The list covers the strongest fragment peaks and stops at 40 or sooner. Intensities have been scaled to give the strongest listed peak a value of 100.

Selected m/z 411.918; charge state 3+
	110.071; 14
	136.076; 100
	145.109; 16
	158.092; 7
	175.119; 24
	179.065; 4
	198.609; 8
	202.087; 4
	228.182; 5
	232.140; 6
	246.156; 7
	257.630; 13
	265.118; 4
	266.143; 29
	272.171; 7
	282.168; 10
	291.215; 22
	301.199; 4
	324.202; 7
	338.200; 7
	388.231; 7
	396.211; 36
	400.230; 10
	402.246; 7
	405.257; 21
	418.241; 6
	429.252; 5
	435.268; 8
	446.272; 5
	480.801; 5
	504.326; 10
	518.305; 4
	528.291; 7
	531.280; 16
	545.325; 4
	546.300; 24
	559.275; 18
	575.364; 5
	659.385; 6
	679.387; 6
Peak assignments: cleaved tag (145.109), b1 (246.156), y1 (291.215), y2-NH3 (388.231), b3-H2O (400.230), y2 (405.257), b3 (418.241), y3 (504.326), a4 (518.305), b4-H2O (528.291), b4 (546.300), y4 (575.364), b5 (659.385)
Candidate: (+144.10)-TATQLAVNK(+144.10)
Match confidence: secure, 99%
Theoretical neutral mass: 1232.7332 Da
From protein: T-complex protein 1 subunit eta (Cct7, P80313)
Residues whose order the peaks leave open: A2-T3

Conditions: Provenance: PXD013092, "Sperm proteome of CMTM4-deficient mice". Sample species: Mus musculus. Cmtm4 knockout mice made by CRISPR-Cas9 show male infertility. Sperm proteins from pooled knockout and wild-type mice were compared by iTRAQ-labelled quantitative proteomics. Sample conditions: material: sperm; itraq mix: Cmtm4 knockout and wild type. Enzyme used for proteolysis: trypsin. Note that the instrument was Q Exactive.